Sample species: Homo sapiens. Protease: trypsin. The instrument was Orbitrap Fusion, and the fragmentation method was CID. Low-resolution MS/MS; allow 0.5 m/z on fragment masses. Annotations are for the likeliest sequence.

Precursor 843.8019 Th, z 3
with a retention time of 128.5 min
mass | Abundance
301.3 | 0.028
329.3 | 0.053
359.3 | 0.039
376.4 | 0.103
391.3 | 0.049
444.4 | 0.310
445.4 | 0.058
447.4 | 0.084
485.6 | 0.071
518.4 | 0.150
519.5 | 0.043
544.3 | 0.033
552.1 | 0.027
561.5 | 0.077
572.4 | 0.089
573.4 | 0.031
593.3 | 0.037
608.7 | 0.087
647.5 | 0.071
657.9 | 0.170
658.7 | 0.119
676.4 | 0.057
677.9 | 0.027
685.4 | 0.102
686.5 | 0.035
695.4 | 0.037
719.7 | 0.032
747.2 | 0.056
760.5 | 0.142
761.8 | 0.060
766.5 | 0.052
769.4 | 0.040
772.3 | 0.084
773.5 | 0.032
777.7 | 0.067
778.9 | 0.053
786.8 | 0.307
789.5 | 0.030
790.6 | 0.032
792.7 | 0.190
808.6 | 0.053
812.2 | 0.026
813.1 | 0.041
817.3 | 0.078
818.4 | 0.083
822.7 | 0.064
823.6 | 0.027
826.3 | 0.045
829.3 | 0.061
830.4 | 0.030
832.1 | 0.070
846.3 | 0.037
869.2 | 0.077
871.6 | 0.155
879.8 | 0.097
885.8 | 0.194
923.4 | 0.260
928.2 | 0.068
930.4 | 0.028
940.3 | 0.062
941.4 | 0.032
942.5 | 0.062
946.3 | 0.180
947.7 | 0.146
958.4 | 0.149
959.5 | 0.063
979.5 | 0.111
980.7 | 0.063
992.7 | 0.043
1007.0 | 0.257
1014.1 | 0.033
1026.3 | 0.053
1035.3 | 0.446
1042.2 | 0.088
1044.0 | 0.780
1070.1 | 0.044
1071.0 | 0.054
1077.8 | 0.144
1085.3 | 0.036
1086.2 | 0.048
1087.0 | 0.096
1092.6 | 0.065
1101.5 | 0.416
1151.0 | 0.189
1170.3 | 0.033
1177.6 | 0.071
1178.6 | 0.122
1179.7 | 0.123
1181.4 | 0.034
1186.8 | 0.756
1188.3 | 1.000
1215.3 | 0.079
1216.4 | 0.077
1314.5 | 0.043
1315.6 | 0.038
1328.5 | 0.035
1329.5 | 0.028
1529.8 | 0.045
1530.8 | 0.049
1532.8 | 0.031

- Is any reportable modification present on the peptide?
  Yes. Modification(s): a TMT 6/10/11-plex tag on the N-terminus and a TMT 6/10/11-plex tag on K19.

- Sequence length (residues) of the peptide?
  A total of 19 residues.

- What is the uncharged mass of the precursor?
  M = (m/z − 1.00728) × 3 = 2528.384 Da.

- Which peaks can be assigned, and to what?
  376.4 is y(1), 447.4 is y(2), 518.4 is y(3), 647.5 is y(4), 760.5 is y(5), 786.8 is y(12)++, 879.8 is y(14)++, 923.4 is y(15)++, 979.5 is y(16)++, 1044.0 is y(17)++, 1101.5 is y(18)++, 329.3 is b(1), 444.4 is b(2), 572.4 is b(3), 685.4 is b(4), 772.3 is b(5), 958.4 is b(7), 792.7 is b(12)++, 885.8 is b(14)++, 1007.0 is b(16)++, 1042.2 is b(17)++, 1077.8 is b(18)++, 359.3 is y(1)-NH3, 871.6 is y(6)-H2O, 301.3 is a(1), 544.3 is a(3), 608.7 is y(9)++ or b(9)++, 657.9 is b(10)++ or y(10)++, 519.5 is y(3) isotope, 573.4 is b(3) isotope, 686.5 is b(4) isotope, 959.5 is b(7) isotope

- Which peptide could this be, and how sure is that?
  [TMT6plex]-VDQLSGEQEVLRGELEAAK[TMT6plex] [99%]

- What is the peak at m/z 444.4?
  The identity of the m/z 444.4 peak is b(2): the first 2 residues (VD), charge 1+.

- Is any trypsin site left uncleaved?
  The peptide has 1, after R12.

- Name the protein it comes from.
  C-Jun-amino-terminal kinase-interacting protein 3 (MAPK8IP3, Q9UPT6), residues 448 to 466.

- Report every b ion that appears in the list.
  b1, b2, b3, b4, b5, b7, b12, b14, b16, b17 and b18.